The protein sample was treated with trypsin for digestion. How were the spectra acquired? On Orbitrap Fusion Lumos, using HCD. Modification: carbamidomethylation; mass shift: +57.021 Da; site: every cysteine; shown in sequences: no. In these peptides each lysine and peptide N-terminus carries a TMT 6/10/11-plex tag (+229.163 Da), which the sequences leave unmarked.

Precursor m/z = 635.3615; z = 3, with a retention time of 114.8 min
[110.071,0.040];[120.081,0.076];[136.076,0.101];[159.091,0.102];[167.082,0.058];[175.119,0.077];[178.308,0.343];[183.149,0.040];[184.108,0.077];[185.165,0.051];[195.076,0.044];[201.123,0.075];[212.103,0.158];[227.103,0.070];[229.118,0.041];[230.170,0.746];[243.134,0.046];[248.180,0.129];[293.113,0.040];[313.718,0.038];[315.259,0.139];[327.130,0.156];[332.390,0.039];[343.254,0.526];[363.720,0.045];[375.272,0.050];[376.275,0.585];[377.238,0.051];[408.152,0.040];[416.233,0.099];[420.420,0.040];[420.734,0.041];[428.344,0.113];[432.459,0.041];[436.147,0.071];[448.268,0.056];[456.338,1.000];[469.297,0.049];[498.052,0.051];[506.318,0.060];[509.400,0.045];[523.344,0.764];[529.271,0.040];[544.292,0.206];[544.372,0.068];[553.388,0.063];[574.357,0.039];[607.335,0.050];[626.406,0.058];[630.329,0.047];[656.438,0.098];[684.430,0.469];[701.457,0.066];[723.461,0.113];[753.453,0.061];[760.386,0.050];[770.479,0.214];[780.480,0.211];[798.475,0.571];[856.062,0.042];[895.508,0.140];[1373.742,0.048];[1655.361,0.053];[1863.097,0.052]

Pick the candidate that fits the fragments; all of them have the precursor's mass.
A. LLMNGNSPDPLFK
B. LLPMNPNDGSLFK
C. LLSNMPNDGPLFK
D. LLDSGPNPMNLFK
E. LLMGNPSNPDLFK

Choose B, LLPMNPNDGSLFK.

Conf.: secure
Matched peaks: 120.081 = imm. F; 184.108 = int(NP-CO); 201.123 = int(SL); 212.103 = int(NP); 230.170 = whole tag; 315.259 = a1; 327.130 = int(PND); 343.254 = b1; 376.275 = y1; 428.344 = a2; 456.338 = b2; 506.318 = y2-NH3; 523.344 = y2; 553.388 = b3; 656.438 = a4; 684.430 = b4; 723.461 = y4; 770.479 = a5; 780.480 = y5; 798.475 = b5; 895.508 = y6